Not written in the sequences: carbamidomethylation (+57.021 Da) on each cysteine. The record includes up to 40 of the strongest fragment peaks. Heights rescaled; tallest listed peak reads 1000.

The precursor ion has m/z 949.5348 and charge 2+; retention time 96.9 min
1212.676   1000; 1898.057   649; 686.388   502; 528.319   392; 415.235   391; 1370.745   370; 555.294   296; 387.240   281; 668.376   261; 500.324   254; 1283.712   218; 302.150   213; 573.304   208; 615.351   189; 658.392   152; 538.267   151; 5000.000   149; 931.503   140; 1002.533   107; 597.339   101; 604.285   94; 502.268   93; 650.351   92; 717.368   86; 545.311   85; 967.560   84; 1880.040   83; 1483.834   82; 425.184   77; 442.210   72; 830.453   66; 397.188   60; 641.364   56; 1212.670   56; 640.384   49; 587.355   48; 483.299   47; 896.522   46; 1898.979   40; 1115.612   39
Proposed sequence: GPFLISAPLATIINWER (near certain, 98%)
Modified residues: none | Formula: C90H140N22O23 | Bonds covered: 10 of 16 | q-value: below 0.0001 | Order taken from the database: G1-F3, P8-L9, N14-R17
Ions assigned: 604.285 = y4 | 717.368 = y5 +I | 830.453 = y6 +I | 931.503 = y7 +T | 1002.533 = y8 +A | 1212.676 = y10 +PL | 1283.712 = y11 +A | 1370.745 = y12 +S | 1483.834 = y13 +I | 302.150 = b3 +GPF | 415.235 = b4 +L | 528.319 = b5 +I | 615.351 = b6 +S | 686.388 = b7 +A | 896.522 = b9 +PL | 967.560 = b10 +A | 597.339 = b6-H2O | 668.376 = b7-H2O | 387.240 = a4 | 500.324 = a5 | 587.355 = a6 | 658.392 = a7 | 1898.057 = precursor

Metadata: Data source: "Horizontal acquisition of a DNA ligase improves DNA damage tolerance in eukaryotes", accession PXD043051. organism=Adineta vaga. Enzymatic digestion was performed using trypsin. The mass spectrometer was timsTOF Pro.